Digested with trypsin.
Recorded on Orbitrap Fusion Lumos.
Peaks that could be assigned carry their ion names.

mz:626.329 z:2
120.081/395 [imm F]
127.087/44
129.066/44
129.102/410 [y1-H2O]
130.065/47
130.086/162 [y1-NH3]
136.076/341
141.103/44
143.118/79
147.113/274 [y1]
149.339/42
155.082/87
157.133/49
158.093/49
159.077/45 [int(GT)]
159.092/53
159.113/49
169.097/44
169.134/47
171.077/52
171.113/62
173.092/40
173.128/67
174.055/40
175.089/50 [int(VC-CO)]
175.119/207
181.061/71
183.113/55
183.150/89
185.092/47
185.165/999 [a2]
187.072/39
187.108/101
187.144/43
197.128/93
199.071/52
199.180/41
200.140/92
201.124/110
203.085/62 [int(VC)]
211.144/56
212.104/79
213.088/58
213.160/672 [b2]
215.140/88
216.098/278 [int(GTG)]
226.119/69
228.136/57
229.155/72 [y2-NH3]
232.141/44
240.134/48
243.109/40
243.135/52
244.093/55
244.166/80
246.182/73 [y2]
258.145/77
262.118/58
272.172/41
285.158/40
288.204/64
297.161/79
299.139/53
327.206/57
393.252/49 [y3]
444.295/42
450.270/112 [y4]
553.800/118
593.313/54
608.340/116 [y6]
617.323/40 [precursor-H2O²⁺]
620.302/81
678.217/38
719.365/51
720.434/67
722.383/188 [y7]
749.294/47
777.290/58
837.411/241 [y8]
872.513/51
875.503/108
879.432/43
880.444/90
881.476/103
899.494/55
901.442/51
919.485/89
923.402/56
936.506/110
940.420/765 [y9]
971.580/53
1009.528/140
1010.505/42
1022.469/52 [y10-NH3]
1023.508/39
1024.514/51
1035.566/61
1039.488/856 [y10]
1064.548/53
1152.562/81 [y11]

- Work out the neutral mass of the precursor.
  In daltons, 1250.643, from (m/z − 1.00728) × 2.

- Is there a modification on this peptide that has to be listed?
  No modification to report.

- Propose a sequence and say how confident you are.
  #1 VLVCDNGTGFVK [90%]

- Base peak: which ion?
  For m/z 185.165, the assignment is a2: the first 2 residues (VL), charge 1+, minus CO.

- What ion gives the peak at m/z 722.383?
  Identity of m/z 722.383: y7 - the last 7 residues (NGTGFVK), charge 1+.

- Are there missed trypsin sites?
  Zero.

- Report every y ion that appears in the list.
  y1, y2, y3, y4, y6, y7, y8, y9, y10 and y11.